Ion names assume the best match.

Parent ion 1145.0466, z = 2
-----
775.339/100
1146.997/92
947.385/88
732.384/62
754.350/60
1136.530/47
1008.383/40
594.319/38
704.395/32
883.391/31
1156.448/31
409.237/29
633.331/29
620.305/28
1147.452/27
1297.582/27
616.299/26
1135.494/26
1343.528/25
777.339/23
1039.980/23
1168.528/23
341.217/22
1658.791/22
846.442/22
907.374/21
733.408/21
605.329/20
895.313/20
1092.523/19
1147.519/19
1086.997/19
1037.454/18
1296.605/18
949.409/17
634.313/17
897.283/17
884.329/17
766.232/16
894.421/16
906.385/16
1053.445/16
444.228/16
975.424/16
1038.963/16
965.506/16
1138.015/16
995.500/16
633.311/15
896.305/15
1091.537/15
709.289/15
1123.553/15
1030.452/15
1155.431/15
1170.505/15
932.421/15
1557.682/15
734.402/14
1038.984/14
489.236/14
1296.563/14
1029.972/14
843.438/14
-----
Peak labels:
883.39,y8
1168.53,y11
1296.61,y12
1557.68,y14
1038.96,y18++
341.22,b3
633.33,b5
732.38,b6
846.44,b7
1029.97,y18-H2O++
1030.45,y18-NH3++
616.30,b5-NH3
605.33,a5
704.40,a6
1136.53,parent-NH3++
Sequences that fit: {"IVQYEVNFQDGIDC(cam)GGAYIK": "75%"}
Precursor neutral mass: 2288.079 Da

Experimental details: Derived from Homo sapiens. Conditions of this sample: material: esophagogastric junction tissue. The sample was digested using trypsin. The experiment used autoflex as its mass spectrometer.